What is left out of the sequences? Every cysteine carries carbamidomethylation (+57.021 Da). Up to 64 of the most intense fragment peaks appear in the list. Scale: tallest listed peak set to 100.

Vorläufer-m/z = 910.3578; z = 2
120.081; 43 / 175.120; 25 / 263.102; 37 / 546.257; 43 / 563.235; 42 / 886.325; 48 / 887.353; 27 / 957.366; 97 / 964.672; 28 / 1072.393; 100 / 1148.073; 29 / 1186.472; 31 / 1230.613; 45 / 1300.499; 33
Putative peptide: FDAGEDLDACYGNCGR [good, 90%]
Error: +4.0 ppm
Share of listed intensity explained: 68%
Bonds covered: 7 of 15
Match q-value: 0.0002
From protein: Knottin scorpion toxin-like domain-containing protein (A0A3Q7HRT6)
Protein positions: 91-106
Species: Solanum lycopersicum
Neutral mass: 1818.701 Da
Order not fixed by the main ion series: F1-D2, A3-E5, D6-L7, C10-Y11, G12-G15
Labelled peaks: {"y1 +R": 175.120, "y5": 563.235, "y7 +CY": 886.325, "y8 +A": 957.366, "y9 +D": 1072.393, "y11 +DL": 1300.499, "b2 +FD": 263.102, "immonium F": 120.081}

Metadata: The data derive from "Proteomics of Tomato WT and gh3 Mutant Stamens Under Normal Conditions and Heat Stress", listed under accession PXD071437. The sample was sourced from Solanum lycopersicum. Conditions of this sample: strain: Micro-Tom; material: stamens from 10 mm floral buds. The peptides come from proteins digested with trypsin. Note that the instrument was Q Exactive.